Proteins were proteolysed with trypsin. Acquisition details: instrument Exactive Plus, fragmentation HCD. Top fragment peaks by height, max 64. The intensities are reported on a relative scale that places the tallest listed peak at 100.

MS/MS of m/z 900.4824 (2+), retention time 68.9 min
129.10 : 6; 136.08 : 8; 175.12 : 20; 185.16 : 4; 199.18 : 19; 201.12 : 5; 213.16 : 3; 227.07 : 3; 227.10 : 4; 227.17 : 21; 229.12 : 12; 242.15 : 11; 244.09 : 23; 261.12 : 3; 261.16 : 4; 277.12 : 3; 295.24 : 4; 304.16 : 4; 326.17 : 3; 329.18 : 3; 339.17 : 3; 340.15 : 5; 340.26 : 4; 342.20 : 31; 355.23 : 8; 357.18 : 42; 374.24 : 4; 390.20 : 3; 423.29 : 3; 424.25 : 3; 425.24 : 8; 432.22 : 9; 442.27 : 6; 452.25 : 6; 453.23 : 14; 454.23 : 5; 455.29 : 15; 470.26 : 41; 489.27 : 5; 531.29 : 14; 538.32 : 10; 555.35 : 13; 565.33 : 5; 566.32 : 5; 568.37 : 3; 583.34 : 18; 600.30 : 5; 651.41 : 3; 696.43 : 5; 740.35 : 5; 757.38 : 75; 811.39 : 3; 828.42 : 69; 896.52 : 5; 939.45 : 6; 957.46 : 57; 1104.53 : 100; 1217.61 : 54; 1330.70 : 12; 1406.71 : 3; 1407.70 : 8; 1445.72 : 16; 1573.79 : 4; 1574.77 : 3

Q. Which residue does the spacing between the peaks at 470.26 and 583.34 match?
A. The residue mass of leucine or isoleucine (L/I) is 113.08, which matches the gap of 113.08.

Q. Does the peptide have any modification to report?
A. The answer is no.

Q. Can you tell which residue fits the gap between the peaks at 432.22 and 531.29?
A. Delta = 99.07; match: valine (V) (residue mass 99.07).

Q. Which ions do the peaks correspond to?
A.
1104.53	y9
757.38	y6
828.42	y7
957.46	y8
1217.61	y10
357.18	LQD internal
470.26	b4
342.20	DLL internal
244.09	QD internal
227.17	b2
175.12	y1
199.18	a2
583.34	b5
1445.72	y12
531.29	y4
453.23	b4-NH3
555.35	a5
1330.70	y11
229.12	DL internal
242.15	LQ internal
432.22	y3
355.23	b3
452.25	b4-H2O
442.27	a4
939.45	y8-H2O
565.33	b5-H2O
696.43	b6
489.27	DLLF internal
454.23	PEVQ internal
600.30	y10-H2O++
740.35	y6-NH3
566.32	b5-NH3
201.12	DL-CO internal
1573.79	y13
304.16	y2
374.24	LLF internal
227.10	PE internal
261.16	LF internal
390.20	LFE internal
811.39	y7-NH3
277.12	FE internal
326.17	PEV internal

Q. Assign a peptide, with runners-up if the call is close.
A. ILQDLLFEAPEVQER
ID confidence: 99%
Alternatives: none

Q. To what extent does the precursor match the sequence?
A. The calculated value is m/z 900.4805, and the resulting error is +2.1 ppm.